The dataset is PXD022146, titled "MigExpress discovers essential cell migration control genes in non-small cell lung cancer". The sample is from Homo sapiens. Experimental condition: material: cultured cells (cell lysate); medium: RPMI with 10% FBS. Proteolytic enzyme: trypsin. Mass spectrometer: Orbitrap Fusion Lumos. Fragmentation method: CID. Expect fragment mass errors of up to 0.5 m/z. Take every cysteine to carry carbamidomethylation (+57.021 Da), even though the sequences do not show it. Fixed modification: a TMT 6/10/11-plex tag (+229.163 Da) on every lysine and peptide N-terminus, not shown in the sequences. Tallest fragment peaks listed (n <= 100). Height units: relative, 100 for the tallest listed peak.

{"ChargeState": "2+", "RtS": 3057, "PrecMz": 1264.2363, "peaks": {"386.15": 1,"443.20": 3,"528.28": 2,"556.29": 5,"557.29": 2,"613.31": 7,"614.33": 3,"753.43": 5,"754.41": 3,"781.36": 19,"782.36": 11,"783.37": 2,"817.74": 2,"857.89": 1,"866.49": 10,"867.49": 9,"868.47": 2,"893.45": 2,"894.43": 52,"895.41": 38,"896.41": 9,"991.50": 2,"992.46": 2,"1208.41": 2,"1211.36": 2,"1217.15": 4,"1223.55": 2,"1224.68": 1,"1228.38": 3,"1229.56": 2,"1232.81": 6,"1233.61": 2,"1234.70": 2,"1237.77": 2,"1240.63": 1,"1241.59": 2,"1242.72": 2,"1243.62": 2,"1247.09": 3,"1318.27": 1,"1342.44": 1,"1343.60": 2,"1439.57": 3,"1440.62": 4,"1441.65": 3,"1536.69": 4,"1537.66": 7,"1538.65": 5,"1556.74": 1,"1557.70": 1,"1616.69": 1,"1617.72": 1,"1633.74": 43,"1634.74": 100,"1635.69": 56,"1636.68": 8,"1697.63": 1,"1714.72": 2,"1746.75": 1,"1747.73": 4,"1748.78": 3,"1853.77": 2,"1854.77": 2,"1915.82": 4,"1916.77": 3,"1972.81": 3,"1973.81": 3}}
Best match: GVGLGPALPPPPPYVILEEGGIR
Certainty: fairly confident
Modified residues: only the fixed ones | Formula: C116[13C]4H192N27[15N]O31 | Calculated monoisotopic mass: 2526.4413 Da | Organism: Homo sapiens | Measured neutral mass: 2526.458 Da | Order not shown by the fragments: G1-V2, P6-A7, P11-R23
Annotated peaks: y(13) = 1439.57, y(14) +P = 1536.69, y(15) +P = 1633.74, b(2) +GV = 386.15, b(3) +G = 443.20, b(4) +L = 556.29, b(5) +G = 613.31, b(7) +PA = 781.36, b(8) +L = 894.43, b(9) +P = 991.50, a(7) = 753.43, a(8) = 866.49, b(4) iso1 = 557.29, b(5) iso1 = 614.33, b(7) iso1 = 782.36, b(8) iso1 = 895.41